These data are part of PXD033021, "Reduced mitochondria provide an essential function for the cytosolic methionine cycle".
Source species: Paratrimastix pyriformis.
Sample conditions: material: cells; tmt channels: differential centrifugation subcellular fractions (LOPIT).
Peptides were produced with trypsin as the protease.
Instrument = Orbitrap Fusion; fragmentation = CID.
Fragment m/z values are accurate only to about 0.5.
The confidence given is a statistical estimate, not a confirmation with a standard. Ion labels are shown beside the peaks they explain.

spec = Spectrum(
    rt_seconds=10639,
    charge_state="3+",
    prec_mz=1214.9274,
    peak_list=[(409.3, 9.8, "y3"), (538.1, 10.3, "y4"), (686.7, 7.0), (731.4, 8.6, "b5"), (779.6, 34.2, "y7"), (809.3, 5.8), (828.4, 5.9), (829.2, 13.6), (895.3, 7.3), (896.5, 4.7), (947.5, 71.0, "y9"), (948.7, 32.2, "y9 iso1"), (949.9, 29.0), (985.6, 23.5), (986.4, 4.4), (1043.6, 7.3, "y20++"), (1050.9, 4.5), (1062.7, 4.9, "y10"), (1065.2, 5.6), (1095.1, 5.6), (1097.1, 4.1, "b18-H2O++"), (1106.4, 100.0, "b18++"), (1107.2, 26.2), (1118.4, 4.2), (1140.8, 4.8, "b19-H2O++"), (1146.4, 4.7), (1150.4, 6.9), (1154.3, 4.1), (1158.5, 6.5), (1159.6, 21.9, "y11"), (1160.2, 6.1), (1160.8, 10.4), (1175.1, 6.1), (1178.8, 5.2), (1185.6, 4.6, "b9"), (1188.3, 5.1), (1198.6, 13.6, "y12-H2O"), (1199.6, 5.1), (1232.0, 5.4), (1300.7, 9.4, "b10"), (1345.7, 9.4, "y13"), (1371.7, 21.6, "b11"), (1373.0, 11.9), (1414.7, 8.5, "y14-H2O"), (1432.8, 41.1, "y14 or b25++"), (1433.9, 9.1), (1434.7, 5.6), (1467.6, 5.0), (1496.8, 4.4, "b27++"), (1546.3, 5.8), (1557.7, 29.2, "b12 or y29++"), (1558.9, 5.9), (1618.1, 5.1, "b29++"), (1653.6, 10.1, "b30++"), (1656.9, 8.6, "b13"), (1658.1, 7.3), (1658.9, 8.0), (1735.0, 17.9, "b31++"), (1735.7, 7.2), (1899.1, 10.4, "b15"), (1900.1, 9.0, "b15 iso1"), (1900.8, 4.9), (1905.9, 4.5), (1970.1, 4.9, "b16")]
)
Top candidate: [+229.1629]-VAESDPEDLDAWVELAQLSEGPDPAGALEAYR
Posterior probability: 99%
Modifications: a TMT 6/10/11-plex tag on the N-terminus
Formula: C157[13C]4H245N38[15N]O57
Matched intensity: 64%
Bonds covered: 19 of 31
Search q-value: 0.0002
Observed mass: 3641.760 Da
Residues whose order the peaks leave open: V1-D5, P6-L9, E14-L15, Q17-L18, E20-G21, P24-A25, G26-A27